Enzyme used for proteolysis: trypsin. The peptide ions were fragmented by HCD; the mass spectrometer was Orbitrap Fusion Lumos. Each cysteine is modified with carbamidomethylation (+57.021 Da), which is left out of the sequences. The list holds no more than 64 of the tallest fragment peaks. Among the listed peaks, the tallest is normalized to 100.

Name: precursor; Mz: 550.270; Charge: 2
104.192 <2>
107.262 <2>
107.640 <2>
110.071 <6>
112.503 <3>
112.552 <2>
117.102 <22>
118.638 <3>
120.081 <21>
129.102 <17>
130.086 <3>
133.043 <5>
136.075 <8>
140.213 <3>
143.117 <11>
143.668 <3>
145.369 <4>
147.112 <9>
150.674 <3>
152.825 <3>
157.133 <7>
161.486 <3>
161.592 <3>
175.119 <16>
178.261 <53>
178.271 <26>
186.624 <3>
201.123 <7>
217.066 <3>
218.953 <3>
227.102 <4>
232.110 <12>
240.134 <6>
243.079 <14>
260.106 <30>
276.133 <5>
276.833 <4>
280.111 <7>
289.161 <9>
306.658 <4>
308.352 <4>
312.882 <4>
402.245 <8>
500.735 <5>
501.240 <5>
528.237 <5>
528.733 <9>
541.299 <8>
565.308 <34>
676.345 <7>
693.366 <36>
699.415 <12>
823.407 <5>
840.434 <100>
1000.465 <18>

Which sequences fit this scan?
VCFQYINR
Posterior probability: 0.99

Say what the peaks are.
175.119 = y1, 289.161 = y2, 402.245 = y3, 565.308 = y4, 693.366 = y5, 840.434 = y6, 1000.465 = y7, 500.735 = y7++, 260.106 = b2, 676.345 = y5-NH3, 823.407 = y6-NH3, 232.110 = a2, 276.133 = internal FQ, 120.081 = imm F, 133.043 = imm C(cam), 136.075 = imm Y, 501.240 = y7++ isotope

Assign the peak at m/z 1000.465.
The ion at m/z 1000.465 is y7, corresponding to the last 7 residues (CFQYINR), charge 1+.